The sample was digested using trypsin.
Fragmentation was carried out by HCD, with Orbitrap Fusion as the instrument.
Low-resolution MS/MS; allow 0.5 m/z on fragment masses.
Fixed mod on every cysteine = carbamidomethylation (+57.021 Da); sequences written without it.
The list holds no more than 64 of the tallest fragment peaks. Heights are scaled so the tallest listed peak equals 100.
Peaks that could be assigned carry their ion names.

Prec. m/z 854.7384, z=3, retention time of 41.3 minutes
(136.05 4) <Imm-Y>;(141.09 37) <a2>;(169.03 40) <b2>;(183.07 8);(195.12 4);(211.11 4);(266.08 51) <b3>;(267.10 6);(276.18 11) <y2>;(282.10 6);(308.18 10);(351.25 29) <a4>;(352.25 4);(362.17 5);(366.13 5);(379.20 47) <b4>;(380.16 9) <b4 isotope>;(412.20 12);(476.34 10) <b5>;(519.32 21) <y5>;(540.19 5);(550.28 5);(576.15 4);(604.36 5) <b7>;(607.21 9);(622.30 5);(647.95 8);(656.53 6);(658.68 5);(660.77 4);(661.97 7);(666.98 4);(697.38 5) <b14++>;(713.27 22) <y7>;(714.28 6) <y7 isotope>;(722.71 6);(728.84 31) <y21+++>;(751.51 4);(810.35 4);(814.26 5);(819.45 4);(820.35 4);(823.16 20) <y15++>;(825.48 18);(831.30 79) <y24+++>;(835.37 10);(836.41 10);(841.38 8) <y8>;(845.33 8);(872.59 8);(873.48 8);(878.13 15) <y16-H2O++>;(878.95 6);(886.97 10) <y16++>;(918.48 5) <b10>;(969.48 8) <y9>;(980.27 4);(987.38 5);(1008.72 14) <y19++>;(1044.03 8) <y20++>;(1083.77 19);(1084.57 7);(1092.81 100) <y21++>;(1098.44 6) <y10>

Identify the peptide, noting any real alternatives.
APPLPAGADQPTNYAEQQGHGGETR (99%)

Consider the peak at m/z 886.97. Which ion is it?
m/z 886.97 is labelled y16++, which refers to the last 16 residues (QPTNYAEQQGHGGETR), charge 2+.

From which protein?
Catalase (HKX05_19820, A0A7Y7QYC4, Sphingomonas sanguinis), residues 21 to 45.

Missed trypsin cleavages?
None present.